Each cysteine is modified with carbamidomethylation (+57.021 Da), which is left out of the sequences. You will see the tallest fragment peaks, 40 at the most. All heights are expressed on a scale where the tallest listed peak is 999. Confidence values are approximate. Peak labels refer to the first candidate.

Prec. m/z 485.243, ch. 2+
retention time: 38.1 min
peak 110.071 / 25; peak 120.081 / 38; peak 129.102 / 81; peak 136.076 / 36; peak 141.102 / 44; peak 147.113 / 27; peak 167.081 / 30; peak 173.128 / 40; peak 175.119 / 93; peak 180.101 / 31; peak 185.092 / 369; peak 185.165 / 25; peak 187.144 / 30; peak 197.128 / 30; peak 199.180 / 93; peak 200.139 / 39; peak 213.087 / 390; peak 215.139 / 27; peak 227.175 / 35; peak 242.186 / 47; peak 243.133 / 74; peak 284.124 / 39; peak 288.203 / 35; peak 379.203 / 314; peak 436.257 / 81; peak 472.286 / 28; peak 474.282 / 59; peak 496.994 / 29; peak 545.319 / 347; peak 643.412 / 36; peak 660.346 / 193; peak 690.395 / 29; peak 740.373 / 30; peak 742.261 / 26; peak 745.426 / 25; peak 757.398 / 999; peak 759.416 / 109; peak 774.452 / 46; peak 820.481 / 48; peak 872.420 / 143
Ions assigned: 175.12 (y1 +R), 288.20 (y2 +L), 474.28 (y3 +W), 545.32 (y4 +A), 660.35 (y5 +D), 757.40 (y6 +P), 379.20 (y6++), 872.42 (y7 +D), 213.09 (b2 +PD), 740.37 (y6-NH3), 185.09 (a2), 284.12 (internal PDA)
Rank 1: PDPDAWLR
Estimated probability: 99%
Mods: none
Theoretical neutral mass: 968.4716 Da
Cleavages seen: 7 of 7
Organism: Homo sapiens
Measured neutral mass: 968.471 Da

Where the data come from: Biological source: Homo sapiens. MS/MS fragmentation: HCD.